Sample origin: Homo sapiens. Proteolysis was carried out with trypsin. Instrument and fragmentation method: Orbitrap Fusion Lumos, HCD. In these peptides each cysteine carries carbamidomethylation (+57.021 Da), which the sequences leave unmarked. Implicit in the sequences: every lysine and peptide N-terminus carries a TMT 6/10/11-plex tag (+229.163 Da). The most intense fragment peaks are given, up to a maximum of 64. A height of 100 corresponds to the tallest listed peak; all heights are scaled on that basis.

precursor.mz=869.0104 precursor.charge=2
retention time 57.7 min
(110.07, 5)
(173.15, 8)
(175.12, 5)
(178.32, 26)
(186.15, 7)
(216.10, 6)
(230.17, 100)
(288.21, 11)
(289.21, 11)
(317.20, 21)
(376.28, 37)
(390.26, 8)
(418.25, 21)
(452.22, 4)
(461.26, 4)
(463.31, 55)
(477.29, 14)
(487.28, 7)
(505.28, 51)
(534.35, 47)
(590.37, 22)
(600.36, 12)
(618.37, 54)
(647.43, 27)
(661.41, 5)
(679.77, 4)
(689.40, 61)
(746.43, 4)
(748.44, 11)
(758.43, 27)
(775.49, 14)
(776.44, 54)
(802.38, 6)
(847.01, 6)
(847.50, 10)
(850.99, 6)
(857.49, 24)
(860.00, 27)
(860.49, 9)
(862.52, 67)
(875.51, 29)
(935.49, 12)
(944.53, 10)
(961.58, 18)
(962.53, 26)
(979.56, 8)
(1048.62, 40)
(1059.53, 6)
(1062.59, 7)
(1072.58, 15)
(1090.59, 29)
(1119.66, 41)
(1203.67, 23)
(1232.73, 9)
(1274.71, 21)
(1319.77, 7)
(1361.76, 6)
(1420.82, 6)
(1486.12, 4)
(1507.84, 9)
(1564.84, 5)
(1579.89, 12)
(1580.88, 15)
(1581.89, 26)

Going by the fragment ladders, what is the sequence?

In neutral form, the 2+ precursor at m/z 869.0104 has a mass of 1736.006 Da.

Series: y; read from: C-terminus; start: water plus a proton (19.018):
y1 376.28: +357.26 = K(+229.16)
y2 463.31: +87.03 = S
y3 534.35: +71.04 = A
y4 647.43: +113.08 = L/I
y5 775.49: +128.06 = Q
y6 862.52: +87.03 = S
y7 961.58: +99.06 = V
y8 1048.62: +87.04 = S
y9 1119.66: +71.04 = A
y10 1232.73: +113.07 = L/I
y11 1319.77: +87.04 = S
y12 1420.82: +101.05 = T
End of the y ladder to MH+: 316.19 = S with the terminal +229.16

b ions read from the N-terminal end; the starting point is a proton (1.007):
b1 317.20: +316.19 = S with the terminal +229.16
b2 418.25: +101.05 = T
b3 505.28: +87.03 = S
b4 618.37: +113.09 = L/I
b5 689.40: +71.03 = A
b6 776.44: +87.04 = S
b7 875.51: +99.07 = V
b8 962.53: +87.02 = S
b9 1090.59: +128.06 = Q
b10 1203.67: +113.08 = L/I
b11 1274.71: +71.04 = A
b12 1361.76: +87.05 = S
From the last b ion up to MH+ less water: 357.24 = K(+229.16)

STSLASVSQLASK is the matched peptide, and its calculated mass is 1736.009 Da. The steps do not tell L from I, so the letters chosen there are not shown by the ladders.

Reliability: confident
Labelled peaks: 216.10 [int. SQ], 230.17 [cleaved tag], 289.21 [a1], 317.20 [b1], 376.28 [y1], 390.26 [a2], 418.25 [b2], 463.31 [y2], 477.29 [a3], 487.28 [b3-H2O], 505.28 [b3], 534.35 [y3], 590.37 [a4], 600.36 [b4-H2O], 618.37 [b4], 647.43 [y4], 661.41 [a5], 689.40 [b5], 748.44 [a6], 758.43 [b6-H2O], 775.49 [y5], 776.44 [b6], 857.49 [b7-H2O], 860.00 [p-H2O^2+], 860.49 [p-NH3^2+], 862.52 [y6], 875.51 [b7], 944.53 [b8-H2O], 961.58 [y7], 962.53 [b8], 1048.62 [y8], 1062.59 [a9], 1072.58 [b9-H2O], 1090.59 [b9], 1119.66 [y9], 1203.67 [b10], 1232.73 [y10], 1274.71 [b11], 1319.77 [y11], 1361.76 [b12], 1420.82 [y12]